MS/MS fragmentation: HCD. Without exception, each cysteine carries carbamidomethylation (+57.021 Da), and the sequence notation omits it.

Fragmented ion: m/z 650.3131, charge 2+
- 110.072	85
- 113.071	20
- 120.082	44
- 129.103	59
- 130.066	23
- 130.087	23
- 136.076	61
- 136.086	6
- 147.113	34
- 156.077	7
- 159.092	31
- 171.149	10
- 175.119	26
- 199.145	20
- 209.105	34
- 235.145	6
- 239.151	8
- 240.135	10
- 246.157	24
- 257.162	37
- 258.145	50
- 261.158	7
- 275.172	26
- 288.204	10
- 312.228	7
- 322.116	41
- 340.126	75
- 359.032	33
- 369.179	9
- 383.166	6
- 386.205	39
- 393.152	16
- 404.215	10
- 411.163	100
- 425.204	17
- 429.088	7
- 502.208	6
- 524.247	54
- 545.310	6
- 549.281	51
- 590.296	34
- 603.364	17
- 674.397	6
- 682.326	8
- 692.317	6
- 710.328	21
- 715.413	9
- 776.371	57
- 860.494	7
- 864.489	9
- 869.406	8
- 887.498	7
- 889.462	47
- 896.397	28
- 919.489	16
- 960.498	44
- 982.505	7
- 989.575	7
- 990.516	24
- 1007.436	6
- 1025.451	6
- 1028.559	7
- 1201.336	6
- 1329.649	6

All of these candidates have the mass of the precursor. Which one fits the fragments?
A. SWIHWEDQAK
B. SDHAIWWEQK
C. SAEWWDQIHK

SDHAIWWEQK, option B.

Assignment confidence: very high
Labelled peaks: b4 at 411.163, imm(H) at 110.072, b3 at 340.126, y1-H2O at 129.103, y5 at 776.371, b5 at 524.247, y8(2+) at 549.281, y2-NH3 at 258.145, y6 at 889.462, y7 at 960.498, b3-H2O at 322.116, y3-H2O at 386.205, y2-H2O at 257.162, y4 at 590.296, internal-HA at 209.105, y1 at 147.113, imm(W) at 159.092, y2 at 275.172, y1-NH3 at 130.087, b6 at 710.328, b4-H2O at 393.152, y3 at 404.215, b8-H2O at 1007.436, b6-H2O at 692.317, b8 at 1025.451, internal-WWE at 502.208, a4 at 383.166